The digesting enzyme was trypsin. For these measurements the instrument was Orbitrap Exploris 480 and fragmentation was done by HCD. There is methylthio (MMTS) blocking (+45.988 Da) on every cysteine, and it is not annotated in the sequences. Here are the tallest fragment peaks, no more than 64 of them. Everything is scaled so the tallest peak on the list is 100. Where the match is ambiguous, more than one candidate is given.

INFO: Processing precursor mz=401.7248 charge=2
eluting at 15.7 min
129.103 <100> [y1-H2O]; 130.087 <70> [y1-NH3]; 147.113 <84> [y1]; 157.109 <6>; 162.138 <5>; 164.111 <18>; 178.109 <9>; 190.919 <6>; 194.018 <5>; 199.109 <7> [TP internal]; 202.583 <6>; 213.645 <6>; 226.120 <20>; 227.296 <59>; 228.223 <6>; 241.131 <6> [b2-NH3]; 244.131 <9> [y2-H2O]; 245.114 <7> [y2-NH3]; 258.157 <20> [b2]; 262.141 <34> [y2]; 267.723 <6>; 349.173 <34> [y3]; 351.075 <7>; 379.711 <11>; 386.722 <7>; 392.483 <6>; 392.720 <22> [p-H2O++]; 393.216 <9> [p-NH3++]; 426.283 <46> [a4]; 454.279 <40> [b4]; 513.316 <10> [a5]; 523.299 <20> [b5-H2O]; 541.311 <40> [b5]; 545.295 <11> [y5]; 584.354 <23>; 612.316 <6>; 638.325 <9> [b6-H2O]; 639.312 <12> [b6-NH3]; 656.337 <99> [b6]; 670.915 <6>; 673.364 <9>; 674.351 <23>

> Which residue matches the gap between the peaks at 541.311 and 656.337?
Between the peaks lies a gap of 115.026, matching aspartate (D), for which the residue mass is 115.027.

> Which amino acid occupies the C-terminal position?
Lysine, written K.

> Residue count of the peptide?
Length: 7 residues.

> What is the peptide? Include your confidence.
RTPVSDK, firm, 99%

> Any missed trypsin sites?
Yes: after R1 (1 in all).

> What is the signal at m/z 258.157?
The ion observed at m/z 258.157 is b2. It represents the first 2 residues (RT), charge 1+.

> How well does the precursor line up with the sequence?
Calc. m/z 401.7245, error +0.7 ppm.

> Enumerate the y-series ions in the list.
y1, y2, y3 and y5.